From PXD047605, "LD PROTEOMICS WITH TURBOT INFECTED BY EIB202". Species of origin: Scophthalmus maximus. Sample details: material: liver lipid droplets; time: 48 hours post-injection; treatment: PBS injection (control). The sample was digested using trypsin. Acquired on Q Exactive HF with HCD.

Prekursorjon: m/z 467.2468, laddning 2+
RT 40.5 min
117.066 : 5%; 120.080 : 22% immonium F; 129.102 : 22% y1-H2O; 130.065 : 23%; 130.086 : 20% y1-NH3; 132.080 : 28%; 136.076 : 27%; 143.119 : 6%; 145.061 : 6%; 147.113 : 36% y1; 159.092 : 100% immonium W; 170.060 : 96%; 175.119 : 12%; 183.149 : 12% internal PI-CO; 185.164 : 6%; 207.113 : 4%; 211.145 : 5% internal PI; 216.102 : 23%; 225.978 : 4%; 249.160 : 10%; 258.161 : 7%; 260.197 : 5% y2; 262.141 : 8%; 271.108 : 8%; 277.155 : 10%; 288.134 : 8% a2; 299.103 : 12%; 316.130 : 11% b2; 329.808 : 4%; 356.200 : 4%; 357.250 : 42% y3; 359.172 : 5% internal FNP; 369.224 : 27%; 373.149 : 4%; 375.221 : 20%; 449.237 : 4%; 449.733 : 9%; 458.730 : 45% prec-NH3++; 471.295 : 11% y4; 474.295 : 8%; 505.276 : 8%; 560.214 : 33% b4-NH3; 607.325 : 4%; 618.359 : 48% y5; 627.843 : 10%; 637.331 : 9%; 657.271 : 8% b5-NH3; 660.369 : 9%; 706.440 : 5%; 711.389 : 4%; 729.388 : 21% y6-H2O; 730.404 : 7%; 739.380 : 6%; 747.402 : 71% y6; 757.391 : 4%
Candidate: WEFNPIK
ID confidence: 0.99
Mods: none
Molecular formula: C46H64N10O11
Error: +3.7 ppm
Intensity explained: 54%
Cleavages seen: 6 of 6
Precursor neutral mass: 932.479 Da
Order not fixed by the main ion series: none